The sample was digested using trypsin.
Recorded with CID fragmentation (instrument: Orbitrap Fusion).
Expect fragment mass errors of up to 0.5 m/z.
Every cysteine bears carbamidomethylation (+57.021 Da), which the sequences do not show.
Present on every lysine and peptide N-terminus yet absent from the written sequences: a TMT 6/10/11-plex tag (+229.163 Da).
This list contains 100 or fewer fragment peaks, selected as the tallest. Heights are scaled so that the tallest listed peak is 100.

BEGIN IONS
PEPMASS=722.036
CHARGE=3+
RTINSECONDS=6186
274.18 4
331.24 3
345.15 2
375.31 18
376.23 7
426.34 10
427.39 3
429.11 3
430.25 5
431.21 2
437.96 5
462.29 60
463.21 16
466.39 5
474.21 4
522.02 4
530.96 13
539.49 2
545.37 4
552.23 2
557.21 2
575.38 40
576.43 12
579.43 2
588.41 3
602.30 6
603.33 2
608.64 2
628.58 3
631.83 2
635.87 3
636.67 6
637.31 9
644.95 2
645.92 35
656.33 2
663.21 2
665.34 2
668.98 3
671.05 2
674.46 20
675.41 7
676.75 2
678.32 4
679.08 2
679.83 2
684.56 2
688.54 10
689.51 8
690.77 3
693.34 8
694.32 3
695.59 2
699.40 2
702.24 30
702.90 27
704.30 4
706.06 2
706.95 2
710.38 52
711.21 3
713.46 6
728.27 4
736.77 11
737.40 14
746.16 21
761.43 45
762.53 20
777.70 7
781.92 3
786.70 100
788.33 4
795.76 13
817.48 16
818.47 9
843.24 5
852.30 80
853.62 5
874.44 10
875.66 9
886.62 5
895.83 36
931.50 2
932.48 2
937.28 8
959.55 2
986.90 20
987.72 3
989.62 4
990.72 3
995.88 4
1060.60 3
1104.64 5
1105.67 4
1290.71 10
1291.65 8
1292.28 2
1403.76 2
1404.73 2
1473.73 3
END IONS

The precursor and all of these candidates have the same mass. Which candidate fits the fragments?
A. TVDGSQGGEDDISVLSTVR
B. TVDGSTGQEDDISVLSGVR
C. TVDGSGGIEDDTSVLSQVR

(A)
b and y ions matched to peaks: 22 for A, 10 for B and 9 for C.

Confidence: high, 99%
Peak identities: 786.70 (b14-H2O++) | 852.30 (b15++) | 462.29 (y4) | 761.43 (y7) | 575.38 (y5) | 895.83 (b16++) | 645.92 (y12++ or b11++) | 702.24 (b12++) | 746.16 (b13++) | 762.53 (y7 iso1) | 674.46 (y6) | 375.31 (y3) | 463.21 (y4 iso1) | 817.48 (b6) | 795.76 (b14++) | 530.96 (b9++) | 576.43 (y5 iso1) | 1290.71 (y12) | 874.44 (b7 or y8) | 818.47 (b6 iso1) | 937.28 (b17-H2O++) | 1291.65 (y12 iso1) | 675.41 (y6 iso1) | 602.30 (b4) | 1104.64 (y10) | 430.25 (b2) | 274.18 (y2) | 545.37 (b3) | 1105.67 (y10 iso1) | 989.62 (y9) | 588.41 (b10++) | 1060.60 (b9) | 331.24 (b1) | 781.92 (y15++) | 1473.73 (b13-NH3) | 931.50 (b8) | 603.33 (b4 iso1) | 1403.76 (b12)